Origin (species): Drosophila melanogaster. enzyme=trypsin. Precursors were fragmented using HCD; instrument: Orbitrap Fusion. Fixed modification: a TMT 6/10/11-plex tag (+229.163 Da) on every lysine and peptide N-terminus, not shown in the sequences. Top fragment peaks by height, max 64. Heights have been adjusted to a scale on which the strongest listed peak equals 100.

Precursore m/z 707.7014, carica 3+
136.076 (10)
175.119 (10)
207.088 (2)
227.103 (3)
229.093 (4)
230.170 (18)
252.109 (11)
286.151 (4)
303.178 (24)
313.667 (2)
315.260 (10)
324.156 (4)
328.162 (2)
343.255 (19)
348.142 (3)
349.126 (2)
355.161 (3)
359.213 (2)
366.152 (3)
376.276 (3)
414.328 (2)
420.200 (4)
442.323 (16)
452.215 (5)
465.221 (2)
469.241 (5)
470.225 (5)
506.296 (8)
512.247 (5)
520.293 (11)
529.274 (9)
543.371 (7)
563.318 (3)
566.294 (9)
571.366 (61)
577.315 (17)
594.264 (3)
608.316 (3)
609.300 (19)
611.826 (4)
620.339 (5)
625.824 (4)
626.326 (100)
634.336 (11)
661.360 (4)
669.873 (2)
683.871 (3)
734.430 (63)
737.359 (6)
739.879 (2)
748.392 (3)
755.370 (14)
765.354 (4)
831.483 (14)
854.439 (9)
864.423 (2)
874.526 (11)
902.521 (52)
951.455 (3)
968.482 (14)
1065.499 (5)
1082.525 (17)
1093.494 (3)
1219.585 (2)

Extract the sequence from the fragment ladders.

The precursor sits at m/z 707.7014 with charge 3+, so the neutral mass is 2120.082 Da.

Beginning at water plus a proton (19.018), read the y ions from the C-terminus:
y1 175.119: +156.101 = R
y2 303.178: +128.059 = Q
y4 529.274: +226.096 = a gap (could be E + P, in either order)
y5 626.326: +97.052 = P
y6 755.370: +129.044 = E
y7 854.439: +99.069 = V
y8 968.482: +114.043 = N
y9 1082.525: +114.043 = N
y10 1219.585: +137.060 = H
Subtracting the last y ion from MH+: 901.50 = a gap, not read here

Reading from the N-terminal end, the b series starts at a proton (1.007):
b1 343.255: +342.248 = L/I with the terminal +229.16
b2 442.323: +99.068 = V
b3 571.366: +129.043 = E
b4 734.430: +163.064 = Y
b5 831.483: +97.053 = P
b6 902.521: +71.038 = A

So far the sequence reads LVEYPAHNNVEP<gap 226.096>QR, with masses in place of the unread parts. L is written for L/I.

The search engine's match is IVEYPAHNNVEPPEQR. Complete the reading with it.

226.096 Da is PE, whose residues add up to 226.095.
The peptide's calculated mass is 2120.085 Da.

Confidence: very strong, 99%
Peak assignments: 136.076 immonium Y | 175.119 y1 | 227.103 internal EP | 229.093 internal NN | 230.170 cleaved tag | 252.109 internal HN | 286.151 y2-NH3 | 303.178 y2 | 313.667 y5²⁺ | 315.260 a1 | 324.156 internal EPP | 328.162 internal NNV | 343.255 b1 | 355.161 internal PEQ | 366.152 internal HNN | 414.328 a2 | 420.200 internal PAHN | 442.323 b2 | 452.215 internal PPEQ | 465.221 internal HNNV | 512.247 y4-NH3 | 520.293 b7²⁺ | 529.274 y4 | 543.371 a3 | 571.366 b3 | 577.315 b8²⁺ | 608.316 y5-H2O | 609.300 y5-NH3 | 625.824 b9-NH3²⁺ | 626.326 y5 | 634.336 b9²⁺ | 683.871 b10²⁺ | 734.430 b4 | 737.359 y6-H2O | 739.879 b11-NH3²⁺ | 748.392 b11²⁺ | 755.370 y6 | 831.483 b5 | 854.439 y7 | 874.526 a6 | 902.521 b6 | 951.455 y8-NH3 | 968.482 y8 | 1065.499 y9-NH3 | 1082.525 y9 | 1219.585 y10